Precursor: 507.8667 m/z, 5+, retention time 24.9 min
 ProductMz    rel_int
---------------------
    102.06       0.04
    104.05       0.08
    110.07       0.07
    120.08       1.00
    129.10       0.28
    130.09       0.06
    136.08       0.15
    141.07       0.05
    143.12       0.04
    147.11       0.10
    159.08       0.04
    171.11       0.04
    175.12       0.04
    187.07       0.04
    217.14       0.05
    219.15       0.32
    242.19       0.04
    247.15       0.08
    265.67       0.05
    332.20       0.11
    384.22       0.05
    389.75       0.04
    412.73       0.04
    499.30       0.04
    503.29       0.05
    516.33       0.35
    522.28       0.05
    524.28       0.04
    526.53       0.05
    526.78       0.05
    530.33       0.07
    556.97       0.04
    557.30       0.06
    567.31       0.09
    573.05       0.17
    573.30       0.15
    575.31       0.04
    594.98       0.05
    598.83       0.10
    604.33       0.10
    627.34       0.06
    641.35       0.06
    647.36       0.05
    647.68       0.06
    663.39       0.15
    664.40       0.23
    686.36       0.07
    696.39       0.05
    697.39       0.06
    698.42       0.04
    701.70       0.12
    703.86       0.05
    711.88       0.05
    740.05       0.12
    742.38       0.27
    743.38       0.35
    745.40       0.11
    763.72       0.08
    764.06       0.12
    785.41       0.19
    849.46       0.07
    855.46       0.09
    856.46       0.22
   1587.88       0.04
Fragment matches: 147.11 -> y1 +K | 217.14 -> y4^2+ +TGK | 530.33 -> y5 +P | 265.67 -> y5^2+ | 698.42 -> y7 +PA | 575.31 -> y11^2+ | 711.88 -> y14^2+ +GES | 785.41 -> y15^2+ +F | 849.46 -> y16^2+ +K | 604.33 -> y17^3+ +I | 647.36 -> y18^3+ +E | 701.70 -> y19^3+ +Y | 740.05 -> y20^3+ +D | 763.72 -> y21^3+ +A | 247.15 -> b2 +FV | 129.10 -> y1-H2O | 130.09 -> y1-NH3 | 219.15 -> a2 | 143.12 -> VA-CO internal | 171.11 -> VA internal | 187.07 -> AD internal | 242.19 -> IK internal | 384.22 -> PTGK internal | 102.06 -> E immonium | 110.07 -> H immonium | 120.08 -> F immonium | 136.08 -> Y immonium | 764.06 -> y21^3+ 13C
Best candidate: FVADYEIKFGESHGEKPAPTGKK [99%]
Mods: none
Mass error: +6.5 ppm
Explained intensity: 49%
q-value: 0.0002
Protein match: Ferredoxin-NADP+ reductase (DEACI_2509, A0A8S0VXP4)
Residues: 119-141
Species: Acididesulfobacillus acetoxydans
Measured neutral mass: 2534.297 Da
Likely also present: LREIDDLFGGRVK/3 at m/z 506.62, with 516.33 -> y5 | 663.39 -> y6 | 742.38 -> b6 | 855.46 -> b7

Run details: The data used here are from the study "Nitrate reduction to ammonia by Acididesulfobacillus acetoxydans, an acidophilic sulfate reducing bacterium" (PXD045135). Organism of origin: Acididesulfobacillus acetoxydans. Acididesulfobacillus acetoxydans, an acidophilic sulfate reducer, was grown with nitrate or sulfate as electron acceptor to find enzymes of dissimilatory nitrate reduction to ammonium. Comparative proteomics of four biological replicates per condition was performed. Conditions of this sample: strain: DSM 29876; material: cells; medium: anoxic basal medium with glycerol and yeast extract; time: mid-exponential phase; treatment: sulfate as electron acceptor (20 mM sulfate). Digestion enzyme: trypsin. Which instrument and fragmentation? Orbitrap Exploris 480 and HCD.